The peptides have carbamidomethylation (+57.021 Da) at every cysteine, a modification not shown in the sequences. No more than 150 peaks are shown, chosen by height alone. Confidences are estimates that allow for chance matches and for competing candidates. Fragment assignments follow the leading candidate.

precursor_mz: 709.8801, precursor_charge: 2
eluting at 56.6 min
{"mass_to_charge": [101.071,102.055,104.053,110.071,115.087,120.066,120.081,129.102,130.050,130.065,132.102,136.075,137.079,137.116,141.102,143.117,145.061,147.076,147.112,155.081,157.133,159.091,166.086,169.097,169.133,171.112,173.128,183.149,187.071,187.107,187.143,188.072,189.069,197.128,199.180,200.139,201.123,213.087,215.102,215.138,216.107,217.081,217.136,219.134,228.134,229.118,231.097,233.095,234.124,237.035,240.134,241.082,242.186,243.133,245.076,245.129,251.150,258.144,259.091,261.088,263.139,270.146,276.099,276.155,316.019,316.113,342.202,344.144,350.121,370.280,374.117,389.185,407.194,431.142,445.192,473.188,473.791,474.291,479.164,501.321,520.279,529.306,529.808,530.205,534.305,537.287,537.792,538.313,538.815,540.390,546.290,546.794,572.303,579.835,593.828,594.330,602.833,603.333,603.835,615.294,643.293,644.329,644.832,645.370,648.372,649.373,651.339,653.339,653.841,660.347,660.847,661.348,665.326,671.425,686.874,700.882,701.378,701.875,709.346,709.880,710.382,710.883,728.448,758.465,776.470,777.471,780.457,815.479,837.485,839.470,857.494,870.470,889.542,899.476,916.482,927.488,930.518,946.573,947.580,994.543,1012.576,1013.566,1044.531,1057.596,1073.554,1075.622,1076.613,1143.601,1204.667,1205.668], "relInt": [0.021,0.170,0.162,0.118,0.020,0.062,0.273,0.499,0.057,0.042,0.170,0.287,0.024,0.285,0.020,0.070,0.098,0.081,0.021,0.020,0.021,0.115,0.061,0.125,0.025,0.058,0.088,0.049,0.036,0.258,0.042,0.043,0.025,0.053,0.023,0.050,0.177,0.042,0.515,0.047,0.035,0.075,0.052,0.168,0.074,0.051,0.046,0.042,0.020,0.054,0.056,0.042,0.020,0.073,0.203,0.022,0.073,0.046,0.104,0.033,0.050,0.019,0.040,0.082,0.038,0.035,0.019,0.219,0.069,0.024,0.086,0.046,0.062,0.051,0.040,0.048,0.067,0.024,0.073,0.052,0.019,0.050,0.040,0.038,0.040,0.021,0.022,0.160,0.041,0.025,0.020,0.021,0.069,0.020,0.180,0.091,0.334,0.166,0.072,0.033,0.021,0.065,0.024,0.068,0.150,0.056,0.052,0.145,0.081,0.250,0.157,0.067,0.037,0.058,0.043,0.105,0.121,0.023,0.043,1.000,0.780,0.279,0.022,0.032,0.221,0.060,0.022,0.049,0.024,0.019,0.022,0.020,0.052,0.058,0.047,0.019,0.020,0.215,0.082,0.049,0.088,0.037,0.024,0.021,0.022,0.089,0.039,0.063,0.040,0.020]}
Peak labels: 102.055 -> immonium E; 104.053 -> immonium M; 132.102 -> y1; 143.117 -> int GL-CO; 145.061 -> int GS; 171.112 -> int GL; 187.071 -> int EG; 187.107 -> a2; 189.069 -> int MG; 201.123 -> y2-H2O; 215.102 -> b2; 216.107 -> b2 isotope; 217.081 -> int DE-CO; 217.136 -> int LM-CO; 219.134 -> y2; 231.097 -> int EE-CO; 241.082 -> int EE-H2O; 242.186 -> int LK; 245.076 -> int DE; 245.129 -> int LM; 258.144 -> y3-H2O; 259.091 -> int EE; 276.099 -> int MGS; 276.155 -> y3; 316.113 -> int EEG; 344.144 -> b3; 370.280 -> int LKK; 374.117 -> int DEE; 389.185 -> y4-H2O; 407.194 -> y4; 431.142 -> int DEEG; 445.192 -> a4; 473.188 -> b4; 473.791 -> y9 2+; 474.291 -> y9 2+ isotope; 501.321 -> int KKLM; 520.279 -> y5; 529.306 -> y10-H2O 2+; 529.808 -> y10-H2O 2+ isotope; 530.205 -> b5; 538.313 -> y10 2+; 538.815 -> y10 2+ isotope; 572.303 -> b10 2+; 593.828 -> y11-H2O 2+; 594.330 -> y11-H2O 2+ isotope; 602.833 -> y11 2+; 603.333 -> y11 2+ isotope; 603.835 -> y11 2+ 2nd isotope; 615.294 -> a6; 643.293 -> b6; 644.329 -> b12 2+; 644.832 -> b12 2+ isotope; 648.372 -> y6; 649.373 -> y6 isotope; 651.339 -> y12-H2O 2+; 660.347 -> y12 2+; 660.847 -> y12 2+ isotope; 661.348 -> y12 2+ 2nd isotope; 700.882 -> parent-H2O 2+; 701.378 -> parent-NH3 2+; 701.875 -> parent-NH3 2+ isotope; 709.880 -> parent 2+; 710.382 -> parent 2+ isotope; 710.883 -> parent 2+ 2nd isotope; 758.465 -> y7-H2O; 776.470 -> y7; 777.471 -> y7 isotope; 889.542 -> y8; 899.476 -> b8; 946.573 -> y9; 947.580 -> y9 isotope; 994.543 -> b9-H2O; 1012.576 -> b9; 1057.596 -> y10-H2O; 1075.622 -> y10; 1143.601 -> b10; 1204.667 -> y11; 1205.668 -> y11 isotope
Best hit: VDEEGLKKLMGSL, very high, 99%
Calculated mass: 1417.7487 Da
Mass error: -2.1 ppm
Cleavages seen: 12 of 12
Protein: Protein S100-A2 (S100A2, P29034)
Location: 51-63
Species: Homo sapiens
Measured neutral mass: 1417.746 Da
Order taken from the database: none

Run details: Organism: Homo sapiens. The sample: material: cell lysate; method: SILAC, Q Exactive; silac pair: MCF-10A vs MCF-7. Which fragmentation method? HCD.